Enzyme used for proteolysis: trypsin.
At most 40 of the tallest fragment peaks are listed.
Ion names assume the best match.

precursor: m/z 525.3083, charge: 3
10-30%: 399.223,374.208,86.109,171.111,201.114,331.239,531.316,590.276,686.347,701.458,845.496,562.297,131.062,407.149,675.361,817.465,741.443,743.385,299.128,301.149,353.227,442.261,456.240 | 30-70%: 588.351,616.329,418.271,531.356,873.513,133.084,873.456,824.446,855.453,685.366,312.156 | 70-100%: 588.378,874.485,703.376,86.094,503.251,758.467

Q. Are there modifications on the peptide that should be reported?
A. No reportable modification.

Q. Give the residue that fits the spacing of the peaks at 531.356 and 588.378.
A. The spacing comes out at 57.022. That corresponds to glycine (G), residue mass 57.021.

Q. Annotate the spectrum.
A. [(331.24, "y3"), (418.27, "y4"), (531.36, "y5"), (588.38, "y6"), (701.46, "y7"), (758.47, "y8"), (374.21, "b3"), (616.33, "b5"), (703.38, "b6"), (873.46, "b8"), (741.44, "y8-NH3"), (685.37, "b6-H2O"), (855.45, "b8-H2O"), (588.35, "a5"), (171.11, "int LG"), (503.25, "int PYLE"), (86.09, "imm. L/I")]

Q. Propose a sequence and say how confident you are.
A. LPYLESLGLGLSALK
Confidence: very strong, 99%
Close rivals: none in contention

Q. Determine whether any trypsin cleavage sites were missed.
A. The peptide contains none.

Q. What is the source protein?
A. Phosphopentomutase (deoB, P56195, Helicobacter pylori), residues 55 to 69.

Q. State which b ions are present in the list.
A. b3, b5, b6 and b8.